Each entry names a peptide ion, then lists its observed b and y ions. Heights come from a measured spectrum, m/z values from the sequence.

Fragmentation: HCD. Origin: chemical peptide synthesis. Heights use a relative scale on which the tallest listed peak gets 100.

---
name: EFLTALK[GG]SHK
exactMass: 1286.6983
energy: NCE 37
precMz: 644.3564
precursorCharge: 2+
peaks:
  147.113: 11  # y1
  277.118: 79  # b2
  284.172: 37  # y2
  363.716: 6  # y5^2+
  371.204: 64  # y3
  390.202: 8  # b3
  399.235: 7  # y6^2+
  449.759: 12  # y7^2+
  491.250: 3  # b4
  506.301: 5  # y8^2+
  579.835: 2  # y9^2+
  613.342: 57  # y4
  726.426: 54  # y5
  797.463: 74  # y6
  898.510: 100  # y7
  1011.595: 37  # y8
  1158.663: 1  # y9

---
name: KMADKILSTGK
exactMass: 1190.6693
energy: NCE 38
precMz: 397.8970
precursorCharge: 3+
peaks:
  147.113: 40  # y1
  204.134: 100  # y2
  260.143: 5  # b2
  305.182: 72  # y3
  331.180: 9  # b3
  344.197: 5  # b6^2+
  373.742: 2  # y7^2+
  392.214: 93  # y4
  446.207: 28  # b4
  505.298: 58  # y5
  532.294: 2  # y10^2+
  574.302: 16  # b5
  618.382: 14  # y6
  746.477: 2  # y7
  861.504: 2  # y8

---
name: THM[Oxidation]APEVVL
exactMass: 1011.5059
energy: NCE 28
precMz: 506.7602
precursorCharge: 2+
peaks:
  132.102: 17  # y1
  231.170: 24  # y2
  239.114: 3  # b2
  277.623: 1  # b5^2+
  342.145: 7  # b6^2+
  386.149: 5  # b3
  391.679: 18  # b7^2+
  441.213: 5  # b8^2+
  457.186: 16  # b4
  683.282: 36  # b6
  782.350: 100  # b7
  881.419: 21  # b8

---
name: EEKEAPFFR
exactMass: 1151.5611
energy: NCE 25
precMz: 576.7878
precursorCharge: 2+
peaks:
  175.119: 9  # y1
  259.092: 7  # b2
  322.187: 3  # y2
  387.187: 6  # b3
  447.745: 80  # y7^2+
  469.256: 3  # y3
  512.267: 33  # y8^2+
  516.230: 14  # b4
  566.309: 100  # y4
  587.267: 13  # b5
  637.346: 80  # y5
  766.388: 72  # y6
  894.483: 19  # y7

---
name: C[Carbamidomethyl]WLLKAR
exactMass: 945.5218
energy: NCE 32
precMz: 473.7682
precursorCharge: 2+
peaks:
  175.119: 11  # y1
  246.156: 10  # y2
  300.713: 3  # y5^2+
  347.117: 31  # b2
  374.251: 24  # y3
  393.753: 7  # y6^2+
  460.201: 13  # b3
  487.335: 56  # y4
  600.419: 100  # y5
  786.498: 13  # y6

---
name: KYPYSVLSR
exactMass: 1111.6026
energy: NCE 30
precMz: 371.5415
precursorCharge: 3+
peaks:
  175.119: 35  # y1
  188.121: 3  # y3^2+
  262.151: 43  # y2
  292.166: 7  # b2
  375.235: 100  # y3
  389.218: 7  # b3
  474.303: 24  # y4
  552.282: 6  # b4
  561.336: 17  # y5
  639.314: 8  # b5

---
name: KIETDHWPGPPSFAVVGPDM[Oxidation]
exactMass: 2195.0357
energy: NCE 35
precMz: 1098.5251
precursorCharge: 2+
peaks:
  166.053: 21  # y1
  242.186: 2  # b2
  281.080: 24  # y2
  371.229: 2  # b3
  378.133: 71  # y3
  435.154: 100  # y4
  534.223: 25  # y5
  581.288: 4  # b10^2+
  587.304: 5  # b5
  633.291: 2  # y6
  673.330: 4  # b12^2+
  724.362: 15  # b6
  746.865: 5  # b13^2+
  782.383: 18  # b14^2+
  831.917: 4  # b15^2+
  881.452: 2  # b16^2+
  910.442: 48  # b7
  1007.495: 4  # b8
  1064.516: 8  # b9
  1132.534: 2  # y11
  1161.569: 2  # b10
  1286.609: 3  # y13
  1563.759: 1  # b14

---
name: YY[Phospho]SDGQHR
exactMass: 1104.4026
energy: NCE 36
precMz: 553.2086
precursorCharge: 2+
peaks:
  175.119: 40  # y1
  312.178: 11  # y2
  407.100: 34  # b2
  471.677: 10  # y7^2+
  497.258: 63  # y4
  612.285: 9  # y5
  699.317: 100  # y6
  942.347: 30  # y7

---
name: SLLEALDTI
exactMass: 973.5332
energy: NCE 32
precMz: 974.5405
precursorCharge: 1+
peaks:
  201.123: 73  # b2
  233.150: 23  # y2
  314.207: 70  # b3
  443.250: 74  # b4
  514.287: 100  # b5
  627.371: 21  # b6

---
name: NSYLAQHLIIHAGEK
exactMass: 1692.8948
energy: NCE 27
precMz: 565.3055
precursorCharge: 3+
peaks:
  147.113: 6  # y1
  202.082: 22  # b2
  333.177: 2  # y3
  365.146: 13  # b3
  404.214: 3  # y4
  478.230: 2  # b4
  509.296: 9  # y9^2+
  541.273: 8  # y5
  573.325: 8  # y10^2+
  608.844: 63  # y11^2+
  654.357: 13  # y6
  665.385: 97  # y12^2+
  746.917: 100  # y13^2+
  767.441: 16  # y7
  774.402: 3  # b14^2+
  790.433: 37  # y14^2+
  880.525: 10  # y8
  1017.584: 6  # y9

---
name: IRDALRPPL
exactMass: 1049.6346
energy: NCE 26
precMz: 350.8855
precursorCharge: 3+
peaks:
  132.102: 1  # y1
  193.113: 1  # b3^2+
  229.155: 8  # y2
  270.192: 1  # b2
  326.207: 9  # y3
  363.224: 45  # b6^2+
  385.219: 7  # b3
  411.751: 100  # b7^2+
  456.257: 12  # b4
  469.283: 8  # y8^2+
  482.309: 14  # y4
  569.341: 4  # b5
  595.393: 5  # y5
  725.442: 1  # b6

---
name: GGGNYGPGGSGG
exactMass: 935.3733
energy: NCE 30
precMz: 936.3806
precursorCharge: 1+
peaks:
  277.114: 4  # y4
  286.115: 3  # b4
  334.136: 4  # y5
  431.188: 100  # y6
  449.178: 5  # b5
  488.210: 78  # y7
  506.199: 5  # b6
  651.273: 12  # y8
  660.274: 4  # b8
  717.295: 3  # b9
  804.327: 4  # b10
  822.338: 3  # y10

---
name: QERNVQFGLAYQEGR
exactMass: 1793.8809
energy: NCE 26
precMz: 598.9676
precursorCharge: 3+
peaks:
  175.119: 2  # y1
  232.140: 10  # y2
  245.124: 2  # y4^2+
  258.108: 2  # b2
  314.164: 6  # b5^2+
  326.656: 13  # y5^2+
  361.183: 14  # y3
  362.175: 8  # y6^2+
  378.193: 30  # b6^2+
  418.717: 5  # y7^2+
  447.227: 2  # y8^2+
  451.728: 12  # b7^2+
  480.238: 49  # b8^2+
  489.242: 37  # y4
  520.762: 7  # y9^2+
  536.780: 23  # b9^2+
  572.299: 11  # b10^2+
  627.321: 22  # b5
  652.305: 93  # y5
  723.342: 100  # y6
  755.379: 36  # b6
  769.397: 4  # y13^2+
  833.918: 2  # y14^2+
  836.426: 22  # y7
  893.448: 47  # y8
  902.448: 10  # b7
  959.469: 29  # b8
  1040.516: 34  # y9
  1072.553: 8  # b9
  1143.591: 7  # b10
  1168.575: 2  # y10

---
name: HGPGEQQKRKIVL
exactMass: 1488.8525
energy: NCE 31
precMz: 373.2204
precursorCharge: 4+
peaks:
  132.102: 43  # y1
  195.088: 100  # b2
  231.170: 9  # y2
  239.606: 4  # b5^2+
  349.162: 91  # b4
  378.776: 4  # y6^2+
  382.876: 6  # b10^3+
  420.570: 6  # b11^3+
  432.598: 9  # y11^3+
  442.806: 9  # y7^2+
  453.593: 54  # b12^3+
  478.204: 24  # b5
  506.835: 9  # y8^2+
  571.356: 5  # y9^2+
  573.810: 9  # b10^2+
  599.867: 11  # y10^2+
  606.263: 4  # b6
  630.352: 8  # b11^2+